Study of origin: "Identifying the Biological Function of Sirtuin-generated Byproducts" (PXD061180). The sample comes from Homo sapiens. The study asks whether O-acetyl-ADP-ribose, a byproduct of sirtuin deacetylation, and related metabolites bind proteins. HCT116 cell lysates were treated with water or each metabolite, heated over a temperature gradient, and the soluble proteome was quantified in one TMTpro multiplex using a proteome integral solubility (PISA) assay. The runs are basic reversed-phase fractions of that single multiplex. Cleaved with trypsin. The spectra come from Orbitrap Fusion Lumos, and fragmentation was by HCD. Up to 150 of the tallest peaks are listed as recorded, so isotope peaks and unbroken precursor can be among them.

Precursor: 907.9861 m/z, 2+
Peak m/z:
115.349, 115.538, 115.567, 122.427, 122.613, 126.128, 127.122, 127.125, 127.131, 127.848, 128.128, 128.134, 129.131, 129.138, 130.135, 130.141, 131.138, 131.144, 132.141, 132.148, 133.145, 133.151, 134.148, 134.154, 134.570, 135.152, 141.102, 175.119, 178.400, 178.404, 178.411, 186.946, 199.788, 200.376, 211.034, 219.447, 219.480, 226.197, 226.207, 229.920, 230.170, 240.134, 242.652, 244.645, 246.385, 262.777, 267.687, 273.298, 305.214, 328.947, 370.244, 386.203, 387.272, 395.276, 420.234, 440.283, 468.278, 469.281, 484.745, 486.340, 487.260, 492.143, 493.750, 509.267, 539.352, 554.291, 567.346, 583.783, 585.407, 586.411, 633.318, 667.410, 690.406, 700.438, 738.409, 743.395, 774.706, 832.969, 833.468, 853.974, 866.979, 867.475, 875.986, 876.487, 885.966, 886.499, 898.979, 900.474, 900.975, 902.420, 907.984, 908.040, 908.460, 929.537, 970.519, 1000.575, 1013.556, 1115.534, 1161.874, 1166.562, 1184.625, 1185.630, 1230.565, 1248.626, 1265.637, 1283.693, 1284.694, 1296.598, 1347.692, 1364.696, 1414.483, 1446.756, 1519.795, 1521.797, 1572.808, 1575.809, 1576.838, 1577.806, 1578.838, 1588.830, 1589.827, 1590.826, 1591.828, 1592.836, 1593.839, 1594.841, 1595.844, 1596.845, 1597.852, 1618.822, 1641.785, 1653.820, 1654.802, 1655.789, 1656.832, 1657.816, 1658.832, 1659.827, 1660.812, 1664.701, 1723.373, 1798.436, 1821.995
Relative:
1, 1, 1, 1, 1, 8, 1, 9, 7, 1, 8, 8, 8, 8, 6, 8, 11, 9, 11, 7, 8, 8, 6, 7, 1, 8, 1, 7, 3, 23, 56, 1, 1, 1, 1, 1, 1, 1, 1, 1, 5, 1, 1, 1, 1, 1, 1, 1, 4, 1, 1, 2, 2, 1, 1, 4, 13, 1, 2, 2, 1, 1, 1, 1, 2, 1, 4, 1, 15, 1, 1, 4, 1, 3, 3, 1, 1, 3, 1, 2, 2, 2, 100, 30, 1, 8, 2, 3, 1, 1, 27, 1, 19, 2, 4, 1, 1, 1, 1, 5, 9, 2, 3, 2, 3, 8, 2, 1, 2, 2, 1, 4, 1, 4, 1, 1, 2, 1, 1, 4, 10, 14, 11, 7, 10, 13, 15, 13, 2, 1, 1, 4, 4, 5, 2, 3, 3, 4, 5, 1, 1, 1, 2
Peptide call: [TMTpro]-YVGNTM[Oxidation]EDVVLVR - 0.90
Monoisotopic mass: 1813.9569 Da; Error: +0.4 ppm; Backbone bonds with an ion: 8 of 12; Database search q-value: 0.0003; Source protein: Ethanolamine kinase 1 (ETNK1, Q9HBU6); Neutral mass: 1813.958 Da; Peptide ends: one end was not made by the enzyme; Stretches of unproven order: G3-N4, T5-E7, L11-V12
Annotation: y1 at 175.119, y3 at 387.272, y4 at 486.340, y5 at 585.407, y6 at 700.438, y11 at 1248.626, y12 at 1347.692, b1 at 468.278, b2 at 567.346, b4 at 738.409, b7 at 1115.534, b8 at 1230.565, y3-NH3 at 370.244, y9-CH4SO at 1013.556, y11-CH4SO at 1184.625, y12-CH4SO at 1283.693, b8-CH4SO at 1166.562, b9-CH4SO at 1265.637, b10-CH4SO at 1364.696, a1 at 440.283, a2 at 539.352, parent-CH4SO²⁺ at 875.986, parent-H2O²⁺ at 898.979, parent²⁺ at 907.984, intact tag at 305.214, tag reporter at 126.128, tag reporter at 127.122, tag reporter at 127.125, tag reporter at 127.131, tag reporter at 128.128, tag reporter at 128.134, tag reporter at 129.131, tag reporter at 129.138, tag reporter at 130.135, tag reporter at 130.141, tag reporter at 131.138, tag reporter at 131.144, tag reporter at 132.141, tag reporter at 132.148, tag reporter at 133.145, tag reporter at 133.151, tag reporter at 134.148, tag reporter at 134.154, tag reporter at 135.152, b1 13C at 469.281, y5 13C at 586.411, parent-CH4SO²⁺ 13C at 876.487, y11-CH4SO 13C at 1185.630, y12-CH4SO 13C at 1284.694